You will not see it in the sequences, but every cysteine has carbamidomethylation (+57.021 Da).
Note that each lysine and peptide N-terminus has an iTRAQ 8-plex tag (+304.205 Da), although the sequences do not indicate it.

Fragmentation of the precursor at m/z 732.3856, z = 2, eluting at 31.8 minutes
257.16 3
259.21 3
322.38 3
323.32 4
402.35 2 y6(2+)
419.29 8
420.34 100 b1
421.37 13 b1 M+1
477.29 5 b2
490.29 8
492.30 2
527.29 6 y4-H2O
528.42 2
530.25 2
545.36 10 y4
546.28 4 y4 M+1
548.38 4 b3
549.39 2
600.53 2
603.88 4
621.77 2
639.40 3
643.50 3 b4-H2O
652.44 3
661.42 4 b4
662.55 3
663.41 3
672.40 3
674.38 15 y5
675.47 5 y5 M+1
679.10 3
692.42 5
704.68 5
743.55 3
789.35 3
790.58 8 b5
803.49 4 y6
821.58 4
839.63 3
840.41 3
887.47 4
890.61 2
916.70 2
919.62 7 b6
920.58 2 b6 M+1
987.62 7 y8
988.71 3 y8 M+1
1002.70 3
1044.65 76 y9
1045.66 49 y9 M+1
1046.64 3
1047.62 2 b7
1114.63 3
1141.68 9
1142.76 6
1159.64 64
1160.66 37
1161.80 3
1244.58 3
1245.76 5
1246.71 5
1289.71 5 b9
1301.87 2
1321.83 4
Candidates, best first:
1) DGALEEQIER (prob. 99%)
Mods: only the fixed ones | Precursor mass error: -0.3 ppm | Protein: Nuclear cap-binding protein subunit 1 (Ncbp1, Q56A27) | Neutral mass: 1462.757 Da

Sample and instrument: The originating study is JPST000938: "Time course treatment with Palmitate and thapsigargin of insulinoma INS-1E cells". Biological source: Rattus rattus. Digestion: trypsin. The instrument was LTQ Orbitrap Velos, and the fragmentation method was CID. MS2 resolution: low (0.5 m/z tolerance).